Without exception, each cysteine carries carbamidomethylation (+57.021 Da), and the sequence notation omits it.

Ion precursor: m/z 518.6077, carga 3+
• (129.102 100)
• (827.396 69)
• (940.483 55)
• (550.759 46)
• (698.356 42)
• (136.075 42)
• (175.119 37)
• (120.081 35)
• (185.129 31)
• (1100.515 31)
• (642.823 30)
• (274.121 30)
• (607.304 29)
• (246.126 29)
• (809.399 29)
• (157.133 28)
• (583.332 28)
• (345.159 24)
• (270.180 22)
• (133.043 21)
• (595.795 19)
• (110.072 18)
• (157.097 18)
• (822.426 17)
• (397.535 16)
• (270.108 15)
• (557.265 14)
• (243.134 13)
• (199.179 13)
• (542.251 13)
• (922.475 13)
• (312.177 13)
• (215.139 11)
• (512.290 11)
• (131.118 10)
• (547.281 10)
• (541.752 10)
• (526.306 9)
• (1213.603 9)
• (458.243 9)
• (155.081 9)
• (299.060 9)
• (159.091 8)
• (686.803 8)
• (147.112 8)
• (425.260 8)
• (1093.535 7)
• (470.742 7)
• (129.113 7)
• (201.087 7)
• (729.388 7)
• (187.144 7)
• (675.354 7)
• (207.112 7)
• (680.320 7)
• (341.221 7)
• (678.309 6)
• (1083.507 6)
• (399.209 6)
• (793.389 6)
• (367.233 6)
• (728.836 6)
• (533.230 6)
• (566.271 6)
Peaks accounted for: no assignments
Likeliest peptide: unassigned

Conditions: The proteins underwent trypsin digestion. The mass spectrometer used was Q Exactive HF, with HCD as the fragmentation method.